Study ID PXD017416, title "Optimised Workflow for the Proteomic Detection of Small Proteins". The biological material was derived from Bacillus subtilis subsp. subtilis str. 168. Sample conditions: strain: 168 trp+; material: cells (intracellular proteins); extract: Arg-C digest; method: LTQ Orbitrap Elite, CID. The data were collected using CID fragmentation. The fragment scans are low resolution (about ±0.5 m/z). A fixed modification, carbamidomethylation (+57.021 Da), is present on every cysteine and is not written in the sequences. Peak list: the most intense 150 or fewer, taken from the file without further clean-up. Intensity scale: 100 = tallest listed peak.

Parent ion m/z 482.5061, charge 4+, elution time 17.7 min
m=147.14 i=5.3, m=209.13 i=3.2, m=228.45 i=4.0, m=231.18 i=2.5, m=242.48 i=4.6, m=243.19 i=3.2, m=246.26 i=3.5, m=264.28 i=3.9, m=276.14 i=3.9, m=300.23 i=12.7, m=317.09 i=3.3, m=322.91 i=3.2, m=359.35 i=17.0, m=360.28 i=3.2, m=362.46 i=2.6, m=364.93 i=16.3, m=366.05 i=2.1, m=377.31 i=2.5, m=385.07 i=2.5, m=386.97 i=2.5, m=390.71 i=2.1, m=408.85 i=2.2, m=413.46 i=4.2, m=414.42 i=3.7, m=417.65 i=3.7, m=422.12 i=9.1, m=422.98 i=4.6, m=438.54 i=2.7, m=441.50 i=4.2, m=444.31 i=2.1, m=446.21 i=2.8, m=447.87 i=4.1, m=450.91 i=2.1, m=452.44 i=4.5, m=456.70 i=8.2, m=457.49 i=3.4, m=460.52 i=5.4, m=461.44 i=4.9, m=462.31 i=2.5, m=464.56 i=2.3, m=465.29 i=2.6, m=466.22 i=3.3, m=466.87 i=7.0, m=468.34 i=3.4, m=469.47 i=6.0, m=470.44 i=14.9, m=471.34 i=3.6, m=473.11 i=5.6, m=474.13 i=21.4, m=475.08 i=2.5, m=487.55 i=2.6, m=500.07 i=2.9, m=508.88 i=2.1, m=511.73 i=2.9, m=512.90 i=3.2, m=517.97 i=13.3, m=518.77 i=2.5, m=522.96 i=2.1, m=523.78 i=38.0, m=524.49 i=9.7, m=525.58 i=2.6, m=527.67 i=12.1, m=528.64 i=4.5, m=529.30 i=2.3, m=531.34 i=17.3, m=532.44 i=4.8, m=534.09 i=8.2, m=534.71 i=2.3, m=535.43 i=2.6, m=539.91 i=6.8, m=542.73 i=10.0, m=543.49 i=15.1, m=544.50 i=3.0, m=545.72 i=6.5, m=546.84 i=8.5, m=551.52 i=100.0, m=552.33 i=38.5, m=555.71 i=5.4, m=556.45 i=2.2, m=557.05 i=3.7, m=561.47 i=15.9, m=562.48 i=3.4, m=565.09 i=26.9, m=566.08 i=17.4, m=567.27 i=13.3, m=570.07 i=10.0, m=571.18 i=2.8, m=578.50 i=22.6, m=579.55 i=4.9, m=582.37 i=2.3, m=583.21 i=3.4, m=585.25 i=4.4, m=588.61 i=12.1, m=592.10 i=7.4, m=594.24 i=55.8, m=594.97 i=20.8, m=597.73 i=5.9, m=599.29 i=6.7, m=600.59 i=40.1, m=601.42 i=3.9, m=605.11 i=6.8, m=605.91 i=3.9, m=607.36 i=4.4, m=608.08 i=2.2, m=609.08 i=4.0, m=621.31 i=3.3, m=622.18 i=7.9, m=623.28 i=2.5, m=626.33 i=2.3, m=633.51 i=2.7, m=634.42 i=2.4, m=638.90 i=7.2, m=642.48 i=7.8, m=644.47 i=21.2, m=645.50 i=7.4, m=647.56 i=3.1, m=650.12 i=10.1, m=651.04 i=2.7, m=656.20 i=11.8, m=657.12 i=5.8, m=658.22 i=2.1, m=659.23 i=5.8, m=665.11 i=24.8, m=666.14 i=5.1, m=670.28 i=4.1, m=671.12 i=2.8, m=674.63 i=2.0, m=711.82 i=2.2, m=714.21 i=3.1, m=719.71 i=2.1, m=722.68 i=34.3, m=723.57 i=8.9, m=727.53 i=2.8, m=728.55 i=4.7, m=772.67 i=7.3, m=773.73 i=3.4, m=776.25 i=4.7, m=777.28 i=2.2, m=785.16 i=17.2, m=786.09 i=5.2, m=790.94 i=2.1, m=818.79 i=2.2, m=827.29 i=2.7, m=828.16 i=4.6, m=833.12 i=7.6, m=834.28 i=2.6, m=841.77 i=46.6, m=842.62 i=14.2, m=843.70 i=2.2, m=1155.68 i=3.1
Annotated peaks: 147.14 is y1 +K, 246.26 is y2 +V, 359.35 is y3 +I, 531.34 is y5 +GD, 644.47 is y6 +I, 543.49 is y10(2+), 600.59 is y11(2+) +N, 665.11 is y12(2+) +E, 722.68 is y13(2+) +D, 527.67 is y14(3+) +H, 551.52 is y15(3+) +A, 594.24 is y16(3+) +K, 599.29 is b5, 300.23 is b5(2+), 364.93 is b6(2+) +E, 542.73 is b9(2+) +NNQ, 1155.68 is b10 +A, 578.50 is b10(2+), 785.16 is b14(2+), 523.78 is b14(3+), 841.77 is b15(2+) +I, 561.47 is b15(3+), 422.12 is b7(2+) or y8(2+), 360.28 is y3+i, 532.44 is y5+i, 645.50 is y6+i
Likeliest peptide: FKAHDENNQAKIGDIVK (99%)
Molecular formula: C84H135N25O27
Matched intensity: 46%
Bond coverage: 14 of 16
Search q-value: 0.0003
Measured neutral mass: 1925.995 Da
Stretches of unproven order: N8-Q9, G13-D14